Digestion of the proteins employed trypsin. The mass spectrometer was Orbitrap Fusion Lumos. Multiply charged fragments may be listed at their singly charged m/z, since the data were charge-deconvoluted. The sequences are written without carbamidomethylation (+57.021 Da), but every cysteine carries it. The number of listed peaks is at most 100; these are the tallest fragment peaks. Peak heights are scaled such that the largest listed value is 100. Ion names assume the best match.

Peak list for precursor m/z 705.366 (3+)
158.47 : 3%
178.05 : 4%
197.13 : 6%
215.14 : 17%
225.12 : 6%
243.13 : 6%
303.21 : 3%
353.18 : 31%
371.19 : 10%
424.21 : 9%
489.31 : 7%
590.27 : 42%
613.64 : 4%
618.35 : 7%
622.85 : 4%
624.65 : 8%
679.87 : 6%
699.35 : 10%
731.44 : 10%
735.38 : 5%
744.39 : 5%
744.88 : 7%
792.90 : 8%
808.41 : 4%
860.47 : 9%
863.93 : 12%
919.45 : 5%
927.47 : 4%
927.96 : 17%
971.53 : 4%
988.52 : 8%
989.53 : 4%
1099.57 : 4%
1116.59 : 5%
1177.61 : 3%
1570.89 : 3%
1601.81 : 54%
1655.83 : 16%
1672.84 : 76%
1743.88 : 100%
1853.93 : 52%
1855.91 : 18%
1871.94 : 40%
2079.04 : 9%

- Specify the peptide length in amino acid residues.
  The peptide has 18 residues.

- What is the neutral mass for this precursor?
  In daltons, 2113.076, from (m/z − 1.00728) × 3.

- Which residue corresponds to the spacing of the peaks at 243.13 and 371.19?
  The residue matching the gap of 128.06 is glutamine (Q), residue mass 128.06.

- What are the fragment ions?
  a2 215.14
b2-H2O 225.12
b2 243.13
y2 303.21
b3-H2O 353.18
b3 371.19
b4-H2O 424.21
y4 489.31
y5 618.35
y10++ 622.85
y16+++ 624.65
y11++ 679.87
precursor-H2O+++ 699.35
y6 731.44
y12-H2O++ 735.38
y12++ 744.39
y13-NH3++ 792.90
y7 860.47
y15-NH3++ 863.93
y16-H2O++ 927.47
y16-NH3++ 927.96
y9-NH3 1099.57
y9 1116.59
y13 1601.81
y14-NH3 1655.83
y14 1672.84
y15 1743.88
y16-H2O 1853.93
y16 1871.94

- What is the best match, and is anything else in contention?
  ELQAANENKQQELESVRK
Conf.: very high
Competing matches: none